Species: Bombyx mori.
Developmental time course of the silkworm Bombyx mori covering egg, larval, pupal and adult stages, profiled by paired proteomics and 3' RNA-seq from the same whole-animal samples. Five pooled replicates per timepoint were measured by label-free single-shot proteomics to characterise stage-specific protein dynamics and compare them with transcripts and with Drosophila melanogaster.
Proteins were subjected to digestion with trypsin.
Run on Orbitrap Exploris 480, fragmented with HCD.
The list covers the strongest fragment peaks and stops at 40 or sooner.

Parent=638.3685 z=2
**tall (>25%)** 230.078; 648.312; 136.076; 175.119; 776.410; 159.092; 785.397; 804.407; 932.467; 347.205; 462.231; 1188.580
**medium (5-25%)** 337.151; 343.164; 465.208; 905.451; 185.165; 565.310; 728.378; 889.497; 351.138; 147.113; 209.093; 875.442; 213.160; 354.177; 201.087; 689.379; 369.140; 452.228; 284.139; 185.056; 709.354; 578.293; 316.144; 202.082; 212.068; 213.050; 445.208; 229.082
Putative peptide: VLAALVYGNDLK 0.90
Modifications: none | Chemical formula: C59H98N14O17 | Monoisotopic mass: 1274.7234 Da | Share of listed intensity explained: 12% | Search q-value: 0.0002 | Order not shown by the fragments: V1-L2, A3-V6, Y7-L11
Ion assignments: immonium Y 136.076, y1 147.113, a2 185.165, b2 213.160, y6 709.354